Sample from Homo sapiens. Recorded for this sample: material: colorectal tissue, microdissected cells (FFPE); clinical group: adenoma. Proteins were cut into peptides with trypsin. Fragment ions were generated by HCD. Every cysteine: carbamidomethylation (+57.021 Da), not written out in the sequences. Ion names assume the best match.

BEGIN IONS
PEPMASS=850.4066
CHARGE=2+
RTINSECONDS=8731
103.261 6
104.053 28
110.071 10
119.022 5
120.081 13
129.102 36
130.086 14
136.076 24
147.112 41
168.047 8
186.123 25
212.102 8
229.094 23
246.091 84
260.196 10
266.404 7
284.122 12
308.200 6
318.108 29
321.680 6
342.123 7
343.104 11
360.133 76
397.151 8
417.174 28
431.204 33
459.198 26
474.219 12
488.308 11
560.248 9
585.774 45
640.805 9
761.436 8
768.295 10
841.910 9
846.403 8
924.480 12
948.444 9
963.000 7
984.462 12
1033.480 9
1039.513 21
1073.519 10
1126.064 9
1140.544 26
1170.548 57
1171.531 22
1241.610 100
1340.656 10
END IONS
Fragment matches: 147.112: y1; 260.196: y2; 488.308: y4; 761.436: y6; 924.480: y7; 1039.513: y8; 1140.544: y9; 1241.610: y10; 1340.656: y11; 246.091: b2; 360.133: b3; 459.198: b4; 560.248: b5; 129.102: y1-H2O; 130.086: y1-NH3; 342.123: b3-H2O; 343.104: b3-NH3; 431.204: a4; 229.094: internal-NN; 104.053: imm M; 136.076: imm Y
Top hit: MNNVTTDYCLDIIK
Chance of being right: 99%
Modifications: only the fixed ones
Chemical formula: C72H118N18O25S2
Precursor error: +1.7 ppm
Bond coverage: 10 of 13
Protein match: 1-phosphatidylinositol 4,5-bisphosphate phosphodiesterase eta-1 (PLCH1, Q4KWH8)
Protein positions: 246-259
Protein's organism: Homo sapiens
Order taken from the database: M1-N2, C9-L10, D11-I12